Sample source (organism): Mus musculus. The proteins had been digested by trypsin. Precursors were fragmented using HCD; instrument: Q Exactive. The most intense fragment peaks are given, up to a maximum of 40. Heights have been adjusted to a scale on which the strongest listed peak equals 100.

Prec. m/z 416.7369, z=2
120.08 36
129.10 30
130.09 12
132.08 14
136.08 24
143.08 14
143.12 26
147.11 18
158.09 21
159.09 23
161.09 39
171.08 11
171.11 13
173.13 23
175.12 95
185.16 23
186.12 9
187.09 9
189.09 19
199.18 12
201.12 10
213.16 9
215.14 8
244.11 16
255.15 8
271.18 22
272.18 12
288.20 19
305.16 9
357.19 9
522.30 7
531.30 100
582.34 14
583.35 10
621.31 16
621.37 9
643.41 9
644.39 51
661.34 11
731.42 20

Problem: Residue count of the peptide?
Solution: Residues: 7.

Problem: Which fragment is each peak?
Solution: 175.12 [y1 +R]; 288.20 [y2 +L]; 531.30 [y4 +GW]; 644.39 [y5 +I]; 731.42 [y6 +S]; 189.09 [b2 +TS]; 158.09 [y1-17]; 271.18 [y2-17]; 171.08 [b2-18]; 161.09 [a2]; 143.12 [int IG-28]; 171.11 [int IG]; 173.13 [int SI-28]; 201.12 [int SI]; 244.11 [int GW]; 357.19 [int IGW]; 159.09 [W immonium]

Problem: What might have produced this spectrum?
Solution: {"TSIGWLR": "very strong, 99%"}

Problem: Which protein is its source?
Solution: Dual E2 ubiquitin-conjugating enzyme/E3 ubiquitin-protein ligase BIRC6 (Birc6, O88738), residues 3349 to 3355.